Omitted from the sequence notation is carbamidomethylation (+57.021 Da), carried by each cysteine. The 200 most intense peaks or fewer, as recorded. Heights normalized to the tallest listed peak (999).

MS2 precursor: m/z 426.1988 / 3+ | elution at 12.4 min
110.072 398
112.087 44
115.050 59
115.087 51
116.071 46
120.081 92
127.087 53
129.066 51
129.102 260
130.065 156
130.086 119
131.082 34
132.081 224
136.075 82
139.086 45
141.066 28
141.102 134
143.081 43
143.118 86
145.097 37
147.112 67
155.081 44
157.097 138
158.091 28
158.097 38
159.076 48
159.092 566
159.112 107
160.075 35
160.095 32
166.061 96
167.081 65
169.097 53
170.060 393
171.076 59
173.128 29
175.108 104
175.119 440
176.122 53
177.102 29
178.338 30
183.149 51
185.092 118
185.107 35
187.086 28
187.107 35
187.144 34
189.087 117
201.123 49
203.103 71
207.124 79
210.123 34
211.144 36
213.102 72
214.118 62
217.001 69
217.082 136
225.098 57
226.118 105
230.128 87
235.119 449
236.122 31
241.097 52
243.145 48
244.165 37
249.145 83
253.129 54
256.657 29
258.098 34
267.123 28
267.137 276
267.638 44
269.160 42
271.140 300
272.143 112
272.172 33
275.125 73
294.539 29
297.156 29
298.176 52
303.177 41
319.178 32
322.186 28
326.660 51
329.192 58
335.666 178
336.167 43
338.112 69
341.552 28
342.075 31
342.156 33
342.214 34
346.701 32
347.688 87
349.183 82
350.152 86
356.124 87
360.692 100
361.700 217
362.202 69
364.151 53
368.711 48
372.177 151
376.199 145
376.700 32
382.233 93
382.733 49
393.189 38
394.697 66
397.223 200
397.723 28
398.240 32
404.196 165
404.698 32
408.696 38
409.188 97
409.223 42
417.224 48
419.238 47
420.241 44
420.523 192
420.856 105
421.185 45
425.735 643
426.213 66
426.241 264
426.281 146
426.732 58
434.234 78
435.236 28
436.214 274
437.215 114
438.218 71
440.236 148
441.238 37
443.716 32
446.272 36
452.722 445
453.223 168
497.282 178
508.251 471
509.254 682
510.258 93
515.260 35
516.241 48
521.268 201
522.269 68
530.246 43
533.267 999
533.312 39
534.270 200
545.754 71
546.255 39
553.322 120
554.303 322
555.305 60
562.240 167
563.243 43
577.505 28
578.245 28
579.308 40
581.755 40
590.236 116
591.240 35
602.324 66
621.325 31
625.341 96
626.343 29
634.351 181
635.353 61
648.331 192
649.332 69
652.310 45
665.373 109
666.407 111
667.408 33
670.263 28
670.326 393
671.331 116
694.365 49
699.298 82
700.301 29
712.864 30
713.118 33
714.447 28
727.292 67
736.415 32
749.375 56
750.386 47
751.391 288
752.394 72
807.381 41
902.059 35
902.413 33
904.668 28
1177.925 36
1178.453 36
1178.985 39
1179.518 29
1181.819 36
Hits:
#1 WADPHHPSSSR (prob. 0.99)
Modifications: none | Chemical formula: C55H77N19O17 | Theoretical neutral mass: 1275.5745 Da | Share of listed intensity explained: 30% | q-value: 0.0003 | Organism: Phaffia rhodozyma | Residues whose order the peaks leave open: A2-D3
Fragment matches: 175.119 y1+ | 349.183 y3+ | 436.214 y4+ | 533.267 y5+ | 267.137 y5++ | 670.326 y6+ | 335.666 y6++ | 807.381 y7+ | 404.196 y7++ | 452.722 y8++ | 545.754 y10++ | 158.091 y1-NH3+ | 515.260 y5-H2O+ | 516.241 y5-NH3+ | 652.310 y6-H2O+ | 326.660 y6-H2O++ | 443.716 y8-H2O++ | 230.128 a2+ | 420.523 precursor-NH3+++ | 372.177 int. PHH | 421.185 int. ADPH | 110.072 imm H | 112.087 imm R-NH3 | 159.092 imm W | 160.095 imm W iso1 | 176.122 y1+ iso1 | 267.638 y5++ iso1 | 336.167 y6++ iso1 | 404.698 y7++ iso1 | 420.856 precursor-NH3+++ iso1 | 437.215 y4+ iso1 | 438.218 y4+ iso2 | 453.223 y8++ iso1 | 534.270 y5+ iso1 | 546.255 y10++ iso1 | 671.331 y6+ iso1

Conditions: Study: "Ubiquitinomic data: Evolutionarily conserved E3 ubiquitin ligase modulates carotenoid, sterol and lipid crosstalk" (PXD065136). The biological material was derived from Phaffia rhodozyma. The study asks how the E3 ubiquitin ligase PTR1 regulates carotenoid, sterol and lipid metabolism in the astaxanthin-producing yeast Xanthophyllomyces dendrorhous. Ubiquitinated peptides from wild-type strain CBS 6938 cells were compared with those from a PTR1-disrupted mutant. Cleavage enzyme: trypsin. The mass spectrometer used was Q Exactive HF-X, with HCD as the fragmentation method.